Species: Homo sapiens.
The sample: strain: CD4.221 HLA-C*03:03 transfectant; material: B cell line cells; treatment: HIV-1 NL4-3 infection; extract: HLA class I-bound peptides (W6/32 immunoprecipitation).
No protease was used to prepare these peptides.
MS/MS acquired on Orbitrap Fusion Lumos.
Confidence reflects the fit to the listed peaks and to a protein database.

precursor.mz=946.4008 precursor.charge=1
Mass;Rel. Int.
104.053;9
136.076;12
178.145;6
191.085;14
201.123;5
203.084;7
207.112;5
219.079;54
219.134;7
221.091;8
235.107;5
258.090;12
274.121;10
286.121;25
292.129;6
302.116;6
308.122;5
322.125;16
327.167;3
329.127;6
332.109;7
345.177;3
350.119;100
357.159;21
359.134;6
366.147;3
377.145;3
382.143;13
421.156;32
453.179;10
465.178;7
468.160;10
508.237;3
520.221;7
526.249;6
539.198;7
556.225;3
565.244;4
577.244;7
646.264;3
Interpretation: MAM[Oxidation]AYGSSL (confidence 55%); or M[Oxidation]AMAYGSSL (confidence 45%)
The fragments leave the site open.
Protein's organism: Homo sapiens
Fragment assignments (best match): [(104.053, "imm M"), (136.076, "imm Y"), (191.085, "int AM[Oxidation]-CO"), (201.123, "y2-H2O"), (203.084, "b2"), (207.112, "int AY-CO"), (219.079, "int AM[Oxidation]"), (219.134, "y2"), (221.091, "int YG"), (235.107, "int AY"), (286.121, "b3-CH4SO"), (292.129, "int AYG"), (308.122, "int YGS"), (322.125, "a3"), (345.177, "y4-H2O"), (350.119, "b3"), (357.159, "b4-CH4SO"), (382.143, "int M[Oxidation]AY"), (421.156, "b4"), (453.179, "int AM[Oxidation]AY"), (508.237, "y5-H2O"), (520.221, "b5-CH4SO"), (526.249, "y5"), (577.244, "b6-CH4SO")]